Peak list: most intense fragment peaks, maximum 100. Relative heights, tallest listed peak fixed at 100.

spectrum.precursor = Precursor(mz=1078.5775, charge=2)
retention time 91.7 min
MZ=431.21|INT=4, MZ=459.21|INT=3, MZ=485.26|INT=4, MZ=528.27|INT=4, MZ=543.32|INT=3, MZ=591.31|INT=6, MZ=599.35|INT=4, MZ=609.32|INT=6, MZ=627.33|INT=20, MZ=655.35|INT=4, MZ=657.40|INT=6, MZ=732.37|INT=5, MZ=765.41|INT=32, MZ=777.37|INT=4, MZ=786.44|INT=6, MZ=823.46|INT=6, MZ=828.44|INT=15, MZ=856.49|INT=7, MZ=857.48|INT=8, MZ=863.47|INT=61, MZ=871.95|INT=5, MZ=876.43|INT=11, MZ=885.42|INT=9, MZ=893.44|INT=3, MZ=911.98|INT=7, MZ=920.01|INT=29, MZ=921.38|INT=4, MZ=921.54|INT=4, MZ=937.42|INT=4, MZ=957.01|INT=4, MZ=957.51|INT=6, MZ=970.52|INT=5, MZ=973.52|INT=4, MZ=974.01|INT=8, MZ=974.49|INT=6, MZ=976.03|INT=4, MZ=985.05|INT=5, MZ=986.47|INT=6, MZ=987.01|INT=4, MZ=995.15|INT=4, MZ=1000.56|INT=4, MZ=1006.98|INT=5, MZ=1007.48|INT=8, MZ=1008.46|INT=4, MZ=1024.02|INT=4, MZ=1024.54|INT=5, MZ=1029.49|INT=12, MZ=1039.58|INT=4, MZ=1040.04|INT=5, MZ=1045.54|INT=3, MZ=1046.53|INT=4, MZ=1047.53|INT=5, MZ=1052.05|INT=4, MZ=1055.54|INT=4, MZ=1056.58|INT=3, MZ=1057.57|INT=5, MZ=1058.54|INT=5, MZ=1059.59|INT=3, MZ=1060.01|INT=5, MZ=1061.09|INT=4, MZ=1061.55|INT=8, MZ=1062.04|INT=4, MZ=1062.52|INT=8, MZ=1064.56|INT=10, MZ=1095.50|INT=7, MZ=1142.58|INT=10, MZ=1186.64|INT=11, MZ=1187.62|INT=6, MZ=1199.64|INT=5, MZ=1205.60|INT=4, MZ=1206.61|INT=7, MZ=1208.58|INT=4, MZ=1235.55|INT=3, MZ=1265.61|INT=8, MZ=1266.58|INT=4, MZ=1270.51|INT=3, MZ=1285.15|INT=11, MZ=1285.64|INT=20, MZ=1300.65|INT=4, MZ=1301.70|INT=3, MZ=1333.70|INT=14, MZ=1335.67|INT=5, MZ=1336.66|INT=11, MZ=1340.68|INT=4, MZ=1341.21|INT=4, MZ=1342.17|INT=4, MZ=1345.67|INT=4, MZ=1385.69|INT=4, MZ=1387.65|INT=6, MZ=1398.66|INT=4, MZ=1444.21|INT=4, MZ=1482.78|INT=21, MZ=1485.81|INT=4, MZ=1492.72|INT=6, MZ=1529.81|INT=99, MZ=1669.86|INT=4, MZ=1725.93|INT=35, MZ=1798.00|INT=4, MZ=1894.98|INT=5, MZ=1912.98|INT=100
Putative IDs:
- STELPVPVFDTLAEAVKDPK (almost certain)
Modified residues: none
Theoretical neutral mass: 2155.1413 Da
Precursor mass error: -0.4 ppm
Intensity explained: 52%
Specificity: one end was not made by the enzyme
Residues whose order the peaks leave open: S1-E3, P7-V8, D10-L12, A15-V16, K17-D18, P19-K20
Assigned peaks: 657.40 [y6], 786.44 [y7 +E], 857.48 [y8 +A], 1186.64 [y11 +DTL], 1333.70 [y12 +F], 1529.81 [y14 +PV], 765.41 [y14 2+], 1725.93 [y16 +PV], 863.47 [y16 2+], 920.01 [y17 2+ +L], 431.21 [b4], 528.27 [b5 +P], 627.33 [b6 +V], 823.46 [b8 +PV], 970.52 [b9 +F], 1669.86 [b16], 1912.98 [b18 +KD], 957.01 [b18 2+], 976.03 [y18-NH3 2+], 609.32 [b6-H2O], 1894.98 [b18-H2O], 655.35 [PVPVFD internal], 957.51 [b18 2+ isotope]

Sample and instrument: Digestion was done with trypsin. The instrument was LTQ Orbitrap Velos, and the fragmentation method was CID.